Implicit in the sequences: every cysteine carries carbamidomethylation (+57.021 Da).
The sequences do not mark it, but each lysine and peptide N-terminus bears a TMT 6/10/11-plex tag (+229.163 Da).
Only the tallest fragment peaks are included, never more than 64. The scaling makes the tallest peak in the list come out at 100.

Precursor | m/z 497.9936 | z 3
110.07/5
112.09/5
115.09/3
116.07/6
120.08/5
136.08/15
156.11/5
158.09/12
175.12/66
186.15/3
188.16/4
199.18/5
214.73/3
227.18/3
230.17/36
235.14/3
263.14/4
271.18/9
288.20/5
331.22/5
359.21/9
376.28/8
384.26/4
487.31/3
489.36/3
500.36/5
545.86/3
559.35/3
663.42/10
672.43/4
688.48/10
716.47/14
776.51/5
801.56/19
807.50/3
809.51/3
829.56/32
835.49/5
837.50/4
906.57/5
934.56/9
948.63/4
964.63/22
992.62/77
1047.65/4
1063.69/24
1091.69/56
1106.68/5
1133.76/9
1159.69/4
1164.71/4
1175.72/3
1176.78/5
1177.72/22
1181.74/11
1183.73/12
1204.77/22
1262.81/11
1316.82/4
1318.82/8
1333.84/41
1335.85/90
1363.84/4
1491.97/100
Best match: EKIYVLLR
Reliability: 99%
Molecular formula: C65[13C]8H124N14[15N]2O16; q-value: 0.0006; Source protein: Enhancer of rudimentary homolog (ERH, P84090); Residues: 89-96; Organism: Homo sapiens; Precursor neutral mass: 1490.959 Da; Order taken from the database: none
Labelled peaks: 175.12 [y1], 288.20 [y2], 500.36 [y4], 663.42 [y5], 776.51 [y6], 1133.76 [y7], 359.21 [b1], 716.47 [b2], 829.56 [b3], 992.62 [b4], 1091.69 [b5], 1204.77 [b6], 158.09 [y1-17], 271.18 [y2-17], 384.26 [y3-17], 331.22 [a1], 688.48 [a2], 801.56 [a3], 964.63 [a4], 1063.69 [a5], 1176.78 [a6], 1491.97 [parent], 199.18 [internal-LL-28], 227.18 [internal-LL], 235.14 [internal-YV-28], 263.14 [internal-YV], 112.09 [imm(R-17)], 136.08 [imm(Y)], 230.17 [intact tag]

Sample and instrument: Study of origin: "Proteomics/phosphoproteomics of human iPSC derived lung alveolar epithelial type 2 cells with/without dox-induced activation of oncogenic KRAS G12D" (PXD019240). Taxonomy: Homo sapiens. The proteins underwent trypsin digestion. The mass spectrometer used for acquisition was Q Exactive HF-X. Processing: isotope clusters collapsed and converted to charge 1; other peaks left as measured.